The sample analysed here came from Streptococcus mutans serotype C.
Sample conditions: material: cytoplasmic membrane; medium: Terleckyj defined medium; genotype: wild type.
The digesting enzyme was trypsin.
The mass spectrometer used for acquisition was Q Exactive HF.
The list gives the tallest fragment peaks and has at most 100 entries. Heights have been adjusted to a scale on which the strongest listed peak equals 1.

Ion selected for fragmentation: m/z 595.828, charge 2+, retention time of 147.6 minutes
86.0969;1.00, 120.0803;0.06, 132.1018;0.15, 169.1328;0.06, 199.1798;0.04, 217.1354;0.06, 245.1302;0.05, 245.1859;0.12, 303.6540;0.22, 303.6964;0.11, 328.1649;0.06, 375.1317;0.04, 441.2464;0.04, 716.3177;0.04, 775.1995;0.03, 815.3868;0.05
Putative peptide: LMENPFTLLI (probable)
Mods: none
Monoisotopic mass: 1189.6417 Da
Bond coverage: 3 of 9
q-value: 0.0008
Source protein: Dihydrolipoamide acetyltransferase component of pyruvate dehydrogenase complex (IGS65_008300, A0AAX1K1P2)
Protein's organism: Streptococcus mutans
Precursor neutral mass: 1189.641 Da
Marked peaks:
immonium L/I: 86.0969
y1: 132.1018
y2: 245.1859
a2: 217.1354
immonium F: 120.0803
b2: 245.1302
b7-H2O: 815.3868
MEN internal: 375.1317